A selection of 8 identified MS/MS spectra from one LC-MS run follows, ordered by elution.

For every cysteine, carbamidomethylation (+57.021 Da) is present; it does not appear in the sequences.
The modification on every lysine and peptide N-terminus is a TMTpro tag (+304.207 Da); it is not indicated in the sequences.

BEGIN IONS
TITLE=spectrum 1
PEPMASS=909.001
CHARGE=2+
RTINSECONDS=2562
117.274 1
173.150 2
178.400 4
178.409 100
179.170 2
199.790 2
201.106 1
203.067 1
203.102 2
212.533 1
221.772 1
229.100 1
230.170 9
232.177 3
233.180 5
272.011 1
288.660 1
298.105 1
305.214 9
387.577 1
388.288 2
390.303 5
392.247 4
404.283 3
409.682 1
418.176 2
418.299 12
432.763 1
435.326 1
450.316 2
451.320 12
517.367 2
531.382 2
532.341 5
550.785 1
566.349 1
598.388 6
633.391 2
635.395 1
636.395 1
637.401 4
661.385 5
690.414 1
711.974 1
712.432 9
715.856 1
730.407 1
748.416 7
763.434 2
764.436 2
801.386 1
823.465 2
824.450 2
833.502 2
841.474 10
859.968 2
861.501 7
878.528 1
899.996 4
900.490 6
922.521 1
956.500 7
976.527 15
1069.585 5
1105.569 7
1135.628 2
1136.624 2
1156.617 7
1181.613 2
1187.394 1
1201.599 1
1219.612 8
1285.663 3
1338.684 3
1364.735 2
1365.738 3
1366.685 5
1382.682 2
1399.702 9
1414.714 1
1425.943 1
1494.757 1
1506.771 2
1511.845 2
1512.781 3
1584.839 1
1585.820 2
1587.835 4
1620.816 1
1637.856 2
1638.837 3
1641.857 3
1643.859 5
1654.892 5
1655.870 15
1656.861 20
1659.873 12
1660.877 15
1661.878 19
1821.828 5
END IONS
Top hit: LNESLDENFK (prob. 0.99)
Cleavages seen: 9 of 9 | Taxon: Homo sapiens | Neutral mass: 1815.987 Da
Ion assignments: whole tag (305.214) | a1 (390.303) | b1 (418.299) | y1 (451.320) | b2 (532.341) | y2 (598.388) | a3 (633.391) | b3 (661.385) | y3 (712.432) | b4-18 (730.407) | b4 (748.416) | y4-18 (823.465) | y4-17 (824.450) | a5 (833.502) | y4 (841.474) | b5 (861.501) | prec-18(2+) (899.996) | prec-17(2+) (900.490) | y5 (956.500) | b6 (976.527) | y6 (1069.585) | b7 (1105.569) | y7 (1156.617) | b8-18 (1201.599) | b8 (1219.612) | y8 (1285.663) | a9 (1338.684) | b9 (1366.685) | y9-17 (1382.682) | y9 (1399.702)

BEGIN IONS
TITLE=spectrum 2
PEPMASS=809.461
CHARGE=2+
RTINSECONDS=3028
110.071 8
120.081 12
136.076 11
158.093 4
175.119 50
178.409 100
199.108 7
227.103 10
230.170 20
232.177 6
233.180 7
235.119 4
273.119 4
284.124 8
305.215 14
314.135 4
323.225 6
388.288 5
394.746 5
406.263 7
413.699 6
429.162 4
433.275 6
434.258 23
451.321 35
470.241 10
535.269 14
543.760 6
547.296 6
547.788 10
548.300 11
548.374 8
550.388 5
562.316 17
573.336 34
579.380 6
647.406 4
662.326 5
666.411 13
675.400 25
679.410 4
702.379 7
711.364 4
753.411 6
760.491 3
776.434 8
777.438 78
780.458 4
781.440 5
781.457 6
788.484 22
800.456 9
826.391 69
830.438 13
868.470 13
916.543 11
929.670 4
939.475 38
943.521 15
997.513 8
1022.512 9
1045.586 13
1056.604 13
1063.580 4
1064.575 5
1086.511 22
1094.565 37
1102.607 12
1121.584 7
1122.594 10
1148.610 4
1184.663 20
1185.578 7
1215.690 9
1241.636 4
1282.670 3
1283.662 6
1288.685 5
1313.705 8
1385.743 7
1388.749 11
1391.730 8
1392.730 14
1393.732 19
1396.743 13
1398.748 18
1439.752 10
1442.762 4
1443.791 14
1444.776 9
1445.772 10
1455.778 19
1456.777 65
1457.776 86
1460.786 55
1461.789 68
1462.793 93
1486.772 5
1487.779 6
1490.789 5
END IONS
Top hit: EQLIQEGLLDR (prob. 0.99)
Cleavages seen: 9 of 10 | Taxon: Homo sapiens | Neutral mass: 1616.907 Da
Ion assignments: y1-17 (158.093) | y1 (175.119) | y2-17 (273.119) | whole tag (305.215) | a1 (406.263) | b1 (434.258) | b2 (562.316) | y5 (573.336) | a3 (647.406) | b3 (675.400) | y6 (702.379) | a4 (760.491) | b4 (788.484) | prec-18(2+) (800.456) | y7 (830.438) | b5 (916.543) | y8 (943.521) | b6 (1045.586) | y9 (1056.604) | b7 (1102.607) | y10 (1184.663) | b8 (1215.690) | b10 (1443.791)

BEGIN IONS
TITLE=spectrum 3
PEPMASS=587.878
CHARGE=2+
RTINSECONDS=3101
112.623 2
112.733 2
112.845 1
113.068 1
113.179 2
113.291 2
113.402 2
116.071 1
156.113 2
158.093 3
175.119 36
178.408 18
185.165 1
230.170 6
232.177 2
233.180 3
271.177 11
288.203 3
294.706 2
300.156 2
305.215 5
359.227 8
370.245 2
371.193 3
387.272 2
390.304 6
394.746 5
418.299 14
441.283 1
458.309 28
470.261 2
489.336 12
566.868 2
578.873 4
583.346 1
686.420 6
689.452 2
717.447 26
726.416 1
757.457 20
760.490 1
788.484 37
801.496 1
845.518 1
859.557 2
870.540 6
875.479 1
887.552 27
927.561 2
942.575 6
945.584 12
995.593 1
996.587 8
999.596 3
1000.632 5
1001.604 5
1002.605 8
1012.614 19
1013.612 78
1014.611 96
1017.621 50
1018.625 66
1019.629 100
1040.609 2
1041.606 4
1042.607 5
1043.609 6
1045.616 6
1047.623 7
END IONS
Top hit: LAVEAVLR (prob. 0.98)
Cleavages seen: 6 of 7 | Taxon: Homo sapiens | Neutral mass: 1173.741 Da
Ion assignments: y1-17 (158.093) | y1 (175.119) | y2-17 (271.177) | y2 (288.203) | internal-AVE (300.156) | whole tag (305.215) | y3-17 (370.245) | internal-AVEA (371.193) | y3 (387.272) | a1 (390.304) | b1 (418.299) | y4-17 (441.283) | y4 (458.309) | b2 (489.336) | prec-18(2+) (578.873) | y6 (686.420) | a4 (689.452) | b4 (717.447) | y7 (757.457) | a5 (760.490) | b5 (788.484) | a6 (859.557) | b6 (887.552) | b7 (1000.632)

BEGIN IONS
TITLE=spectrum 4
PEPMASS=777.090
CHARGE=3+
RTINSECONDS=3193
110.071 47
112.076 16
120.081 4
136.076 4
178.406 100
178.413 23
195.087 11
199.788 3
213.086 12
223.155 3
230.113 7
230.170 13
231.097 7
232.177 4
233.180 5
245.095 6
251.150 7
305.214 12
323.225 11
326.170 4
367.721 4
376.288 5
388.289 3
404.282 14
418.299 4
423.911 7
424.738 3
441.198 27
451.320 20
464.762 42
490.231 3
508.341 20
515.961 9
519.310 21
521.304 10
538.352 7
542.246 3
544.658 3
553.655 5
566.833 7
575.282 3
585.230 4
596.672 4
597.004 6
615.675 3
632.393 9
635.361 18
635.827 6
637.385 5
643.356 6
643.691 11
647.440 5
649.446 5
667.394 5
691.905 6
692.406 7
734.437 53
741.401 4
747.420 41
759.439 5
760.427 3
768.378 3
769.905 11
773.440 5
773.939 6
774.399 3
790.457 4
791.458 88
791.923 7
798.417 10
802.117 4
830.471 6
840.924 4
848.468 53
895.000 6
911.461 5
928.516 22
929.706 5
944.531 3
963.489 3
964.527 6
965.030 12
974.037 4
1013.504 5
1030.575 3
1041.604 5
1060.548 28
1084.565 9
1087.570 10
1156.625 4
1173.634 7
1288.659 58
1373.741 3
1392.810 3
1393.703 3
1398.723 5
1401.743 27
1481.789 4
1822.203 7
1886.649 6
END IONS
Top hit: VDIDTPDIDIHGPEGK (prob. 0.99)
Cleavages seen: 14 of 15 | Taxon: Homo sapiens | Neutral mass: 2328.248 Da
Ion assignments: imm H (110.071) | internal-HG (195.087) | internal-PD (213.086) | internal-IH-28 (223.155) | internal-IH (251.150) | whole tag (305.214) | internal-PDI (326.170) | y4(2+) (367.721) | a1 (376.288) | b1 (404.282) | internal-PDID (441.198) | y1 (451.320) | y6(2+) (464.762) | y2 (508.341) | b2 (519.310) | y7(2+) (521.304) | b3 (632.393) | y9(2+) (635.361) | y3 (637.385) | y4 (734.437) | y11(2+) (741.401) | b4 (747.420) | b11(2+) (769.905) | y5-18 (773.440) | y5 (791.458) | y12(2+) (791.923) | b12(2+) (798.417) | y13-17(2+) (840.924) | b5 (848.468) | b14(2+) (911.461) | y6 (928.516) | y15(2+) (963.489) | y7 (1041.604) | b7 (1060.548) | y8 (1156.625) | b8 (1173.634) | b9 (1288.659) | a10 (1373.741) | b10 (1401.743) | y11 (1481.789)

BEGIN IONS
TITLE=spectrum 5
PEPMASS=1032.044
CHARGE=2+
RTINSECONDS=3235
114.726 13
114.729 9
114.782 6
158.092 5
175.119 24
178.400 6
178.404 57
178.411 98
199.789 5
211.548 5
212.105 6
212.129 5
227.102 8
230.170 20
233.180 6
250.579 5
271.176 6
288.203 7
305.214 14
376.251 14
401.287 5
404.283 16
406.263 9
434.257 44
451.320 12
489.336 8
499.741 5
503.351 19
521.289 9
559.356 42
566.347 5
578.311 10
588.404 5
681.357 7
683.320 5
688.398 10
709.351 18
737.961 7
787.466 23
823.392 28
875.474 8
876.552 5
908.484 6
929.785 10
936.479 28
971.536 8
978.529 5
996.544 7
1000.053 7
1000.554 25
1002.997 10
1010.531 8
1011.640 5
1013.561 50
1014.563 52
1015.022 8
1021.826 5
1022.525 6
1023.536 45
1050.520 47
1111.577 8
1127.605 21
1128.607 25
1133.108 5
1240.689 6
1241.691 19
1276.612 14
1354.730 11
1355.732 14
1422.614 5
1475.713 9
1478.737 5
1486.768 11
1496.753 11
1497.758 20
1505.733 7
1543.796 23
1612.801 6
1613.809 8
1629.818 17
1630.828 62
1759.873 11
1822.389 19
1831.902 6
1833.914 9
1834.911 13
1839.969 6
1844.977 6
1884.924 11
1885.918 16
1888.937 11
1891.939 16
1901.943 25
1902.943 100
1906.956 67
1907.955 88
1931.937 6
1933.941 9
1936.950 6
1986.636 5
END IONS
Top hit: ESGMNLNPEVEGTLIR (prob. 0.99)
Cleavages seen: 13 of 15 | Taxon: Homo sapiens | Neutral mass: 2062.073 Da
Ion assignments: y1-17 (158.092) | y1 (175.119) | y2-17 (271.176) | y2 (288.203) | whole tag (305.214) | y3 (401.287) | a1 (406.263) | b1 (434.257) | b2 (521.289) | y5 (559.356) | b3 (578.311) | a4 (681.357) | y6 (688.398) | b4 (709.351) | y7 (787.466) | b5 (823.392) | a6 (908.484) | b6 (936.479) | y9-17 (996.544) | y9 (1013.561) | y9 isotope (1014.563) | a7 (1022.525) | prec-17(2+) (1023.536) | b7 (1050.520) | y10 (1127.605) | y10 isotope (1128.607) | y11 (1240.689) | b9 (1276.612) | y12 (1354.730) | y12 isotope (1355.732) | y15-17 (1612.801) | y15-17 isotope (1613.809) | y15 (1629.818)

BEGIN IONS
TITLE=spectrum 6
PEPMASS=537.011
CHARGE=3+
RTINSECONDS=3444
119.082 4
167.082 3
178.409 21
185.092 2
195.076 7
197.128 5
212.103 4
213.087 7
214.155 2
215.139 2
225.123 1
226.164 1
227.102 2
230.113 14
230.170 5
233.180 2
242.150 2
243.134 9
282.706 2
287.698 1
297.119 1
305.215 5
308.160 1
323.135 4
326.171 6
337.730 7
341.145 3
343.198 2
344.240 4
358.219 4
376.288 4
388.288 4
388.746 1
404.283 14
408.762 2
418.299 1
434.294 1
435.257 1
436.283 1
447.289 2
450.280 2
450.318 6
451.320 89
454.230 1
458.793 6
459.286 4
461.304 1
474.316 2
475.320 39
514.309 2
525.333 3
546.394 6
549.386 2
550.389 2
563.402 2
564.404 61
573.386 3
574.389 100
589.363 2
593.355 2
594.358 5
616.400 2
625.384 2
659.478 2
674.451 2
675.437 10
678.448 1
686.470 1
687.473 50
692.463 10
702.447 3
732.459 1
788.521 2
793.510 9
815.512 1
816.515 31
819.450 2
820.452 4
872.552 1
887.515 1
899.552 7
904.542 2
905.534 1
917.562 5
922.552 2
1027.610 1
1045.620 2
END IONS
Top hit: VAVLETQLK (prob. 0.99)
Cleavages seen: 8 of 8 | Taxon: Homo sapiens | Neutral mass: 1608.011 Da
Ion assignments: internal-TQ-18 (212.103) | internal-QL-28 (214.155) | internal-LE-28 (215.139) | internal-LE-18 (225.123) | y1(2+) (226.164) | internal-TQ (230.113) | internal-QL (242.150) | internal-LE (243.134) | y2(2+) (282.706) | whole tag (305.215) | internal-TQL (343.198) | a1 (376.288) | y4-17(2+) (388.746) | b1 (404.283) | y1-17 (434.294) | y1 (451.320) | b2 (475.320) | a3 (546.394) | y2 (564.404) | b3 (574.389) | a4 (659.478) | y3-18 (674.451) | y3-17 (675.437) | b4 (687.473) | y3 (692.463) | a5 (788.521) | y4 (793.510) | b5 (816.515) | b6-18 (899.552) | y5-18 (904.542) | y5-17 (905.534) | b6 (917.562) | y5 (922.552) | b7-18 (1027.610) | b7 (1045.620)

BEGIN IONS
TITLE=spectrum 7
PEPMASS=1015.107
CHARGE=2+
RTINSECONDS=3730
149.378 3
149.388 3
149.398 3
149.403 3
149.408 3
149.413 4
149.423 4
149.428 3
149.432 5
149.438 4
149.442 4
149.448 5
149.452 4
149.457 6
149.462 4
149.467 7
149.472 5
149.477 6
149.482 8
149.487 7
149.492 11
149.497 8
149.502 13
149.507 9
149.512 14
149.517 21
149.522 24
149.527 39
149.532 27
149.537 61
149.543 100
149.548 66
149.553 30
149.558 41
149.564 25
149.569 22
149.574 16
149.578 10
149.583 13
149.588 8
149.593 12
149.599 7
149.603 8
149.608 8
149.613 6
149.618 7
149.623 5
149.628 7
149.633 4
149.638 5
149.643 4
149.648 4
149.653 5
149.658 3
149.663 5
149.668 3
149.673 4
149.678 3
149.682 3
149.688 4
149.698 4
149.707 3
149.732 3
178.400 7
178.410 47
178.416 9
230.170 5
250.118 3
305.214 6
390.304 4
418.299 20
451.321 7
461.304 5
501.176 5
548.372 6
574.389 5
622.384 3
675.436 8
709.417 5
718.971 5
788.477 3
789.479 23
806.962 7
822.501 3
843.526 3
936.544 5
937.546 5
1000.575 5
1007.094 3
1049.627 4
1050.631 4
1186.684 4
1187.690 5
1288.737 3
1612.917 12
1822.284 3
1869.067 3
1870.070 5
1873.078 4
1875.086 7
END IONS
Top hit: LPNLTHLNLSGNK (prob. 0.90)
Cleavages seen: 8 of 12 | Taxon: Homo sapiens | Neutral mass: 2028.199 Da
Ion assignments: whole tag (305.214) | a1 (390.304) | b1 (418.299) | y1 (451.321) | y3 (622.384) | y4 (709.417) | y5 (822.501) | b5 (843.526) | y6 (936.544) | y6 isotope (937.546) | y7 (1049.627) | y7 isotope (1050.631) | y8 (1186.684) | y8 isotope (1187.690)

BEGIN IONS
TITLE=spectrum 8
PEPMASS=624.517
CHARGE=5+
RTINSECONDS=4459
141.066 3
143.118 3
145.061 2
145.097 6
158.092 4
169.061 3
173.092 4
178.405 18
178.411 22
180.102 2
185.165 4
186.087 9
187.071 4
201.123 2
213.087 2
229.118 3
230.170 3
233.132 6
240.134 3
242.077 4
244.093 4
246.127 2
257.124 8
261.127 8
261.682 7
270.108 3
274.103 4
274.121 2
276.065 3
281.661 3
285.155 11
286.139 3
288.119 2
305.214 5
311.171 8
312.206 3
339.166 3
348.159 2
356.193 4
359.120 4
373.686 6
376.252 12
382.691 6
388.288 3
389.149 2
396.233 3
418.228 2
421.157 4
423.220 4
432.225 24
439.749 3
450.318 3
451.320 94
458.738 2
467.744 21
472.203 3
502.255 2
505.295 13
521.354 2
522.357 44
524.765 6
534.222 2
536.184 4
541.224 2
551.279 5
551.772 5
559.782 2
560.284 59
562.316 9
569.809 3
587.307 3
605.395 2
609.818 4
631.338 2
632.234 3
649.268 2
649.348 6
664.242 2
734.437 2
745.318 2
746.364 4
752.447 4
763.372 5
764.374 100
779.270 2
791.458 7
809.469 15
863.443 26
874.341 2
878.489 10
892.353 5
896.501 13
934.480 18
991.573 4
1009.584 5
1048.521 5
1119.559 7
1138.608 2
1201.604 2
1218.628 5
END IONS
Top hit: AEGSDVANAVLDGADCIM[Oxidation]LSGETAK (prob. 0.99)
Cleavages seen: 17 of 24 | Taxon: Homo sapiens | Neutral mass: 3117.549 Da
Ion assignments: internal-GS (145.061) | internal-TA-28 (145.097) | internal-AN-28 (158.092) | internal-EG-18 (169.061) | internal-TA (173.092) | internal-AN (186.087) | internal-EG (187.071) | internal-LS (201.123) | internal-LD (229.118) | internal-IM[Oxidation]-28 (233.132) | internal-DGA (244.093) | internal-CI-28 (246.127) | internal-ANA (257.124) | internal-IM[Oxidation] (261.127) | y2(2+) (261.682) | internal-GET-18 (270.108) | internal-EGS (274.103) | internal-CI (274.121) | internal-DC (276.065) | internal-VAN (285.155) | internal-DVA (286.139) | internal-GET (288.119) | whole tag (305.214) | y3(2+) (312.206) | internal-M[Oxidation]LS (348.159) | internal-VANA (356.193) | internal-DGAD (359.120) | b1 (376.252) | internal-DCI (389.149) | y5-18(2+) (396.233) | internal-CIM[Oxidation] (421.157) | y6-18(2+) (439.749) | y1 (451.320) | b2 (505.295) | y2 (522.357) | internal-DCIM[Oxidation] (536.184) | b3 (562.316) | y8-18(2+) (569.809) | y3-18 (605.395) | b4-18 (631.338) | b4 (649.348) | y4-18 (734.437) | b5-18 (746.364) | y4 (752.447) | b5 (764.374) | y5-18 (791.458) | y5 (809.469) | b6 (863.443) | y6-18 (878.489) | y6 (896.501) | b7 (934.480) | y7-18 (991.573) | y7 (1009.584) | b8 (1048.521) | b9 (1119.559) | y8-18 (1138.608) | b10-17 (1201.604) | b10 (1218.628)

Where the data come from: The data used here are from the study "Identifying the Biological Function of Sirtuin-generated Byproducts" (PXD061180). Sample source (organism): Homo sapiens. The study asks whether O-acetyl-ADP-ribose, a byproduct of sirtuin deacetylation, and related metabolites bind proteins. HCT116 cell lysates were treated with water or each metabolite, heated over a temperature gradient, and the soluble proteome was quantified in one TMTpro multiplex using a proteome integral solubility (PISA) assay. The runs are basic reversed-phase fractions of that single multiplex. The sample: strain: HCT116; material: cell lysate; extract: soluble fraction after 48-58 °C heat gradient; multiplexed treatments: water control, O-acetyl-ADP-ribose, ADP-ribose, nicotinamide, NAD, AMP (1 mM each). Enzymatic digestion was performed using trypsin. The peptide ions were fragmented by HCD; the mass spectrometer was Orbitrap Fusion Lumos.